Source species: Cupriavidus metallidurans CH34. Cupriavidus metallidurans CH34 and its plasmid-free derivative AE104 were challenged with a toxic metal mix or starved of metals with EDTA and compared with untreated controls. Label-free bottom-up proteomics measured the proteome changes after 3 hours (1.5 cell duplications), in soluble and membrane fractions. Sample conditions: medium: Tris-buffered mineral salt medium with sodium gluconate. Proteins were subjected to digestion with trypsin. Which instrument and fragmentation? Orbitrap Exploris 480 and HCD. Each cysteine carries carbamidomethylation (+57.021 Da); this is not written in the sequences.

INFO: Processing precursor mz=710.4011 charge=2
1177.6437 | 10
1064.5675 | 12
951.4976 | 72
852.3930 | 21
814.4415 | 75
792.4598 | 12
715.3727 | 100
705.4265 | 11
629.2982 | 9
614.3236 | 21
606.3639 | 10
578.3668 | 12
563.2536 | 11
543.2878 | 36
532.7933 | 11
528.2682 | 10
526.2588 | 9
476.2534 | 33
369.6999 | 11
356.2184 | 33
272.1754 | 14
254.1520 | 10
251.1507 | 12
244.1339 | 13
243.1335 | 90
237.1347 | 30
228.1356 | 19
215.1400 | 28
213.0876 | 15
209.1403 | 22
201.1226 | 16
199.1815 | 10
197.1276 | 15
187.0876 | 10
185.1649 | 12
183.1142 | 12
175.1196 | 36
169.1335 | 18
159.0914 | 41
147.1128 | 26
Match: LELLHVTAPSPSR, confident
Elemental formula: C63H106N18O19; Error: -0.4 ppm; Matched intensity: 70%; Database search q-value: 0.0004; Source protein: Glyoxalase (Bleomycin resistance protein), dioxygenase superfamily (Rmet_2890, Q1LJB3); Taxon: Cupriavidus metallidurans; Peptide ends: one end was not made by the enzyme
Peak annotations:
1177.6437 | 10 "?"
1064.5675 | 12 "?"
951.4976 | 72 "y9"
852.3930 | 21 "?"
814.4415 | 75 "y8"
792.4598 | 12 "?"
715.3727 | 100 "y7"
705.4265 | 11 "b6"
629.2982 | 9 "?"
614.3236 | 21 "y6"
606.3639 | 10 "b5"
578.3668 | 12 "a5"
563.2536 | 11 "?"
543.2878 | 36 "y5"
532.7933 | 11 "y10 2+"
528.2682 | 10 "?"
526.2588 | 9 "y5-NH3"
476.2534 | 33 "y9 2+"
369.6999 | 11 "?"
356.2184 | 33 "b3"
272.1754 | 14 "?"
254.1520 | 10 "?"
251.1507 | 12 "int. LH"
244.1339 | 13 "b2 iso1"
243.1335 | 90 "b2"
237.1347 | 30 "int. HV"
228.1356 | 19 "?"
215.1400 | 28 "a2"
213.0876 | 15 "?"
209.1403 | 22 "int. HV-CO"
201.1226 | 16 "int. VT"
199.1815 | 10 "?"
197.1276 | 15 "?"
187.0876 | 10 "?"
185.1649 | 12 "?"
183.1142 | 12 "int. VT-H2O"
175.1196 | 36 "y1"
169.1335 | 18 "?"
159.0914 | 41 "?"
147.1128 | 26 "?"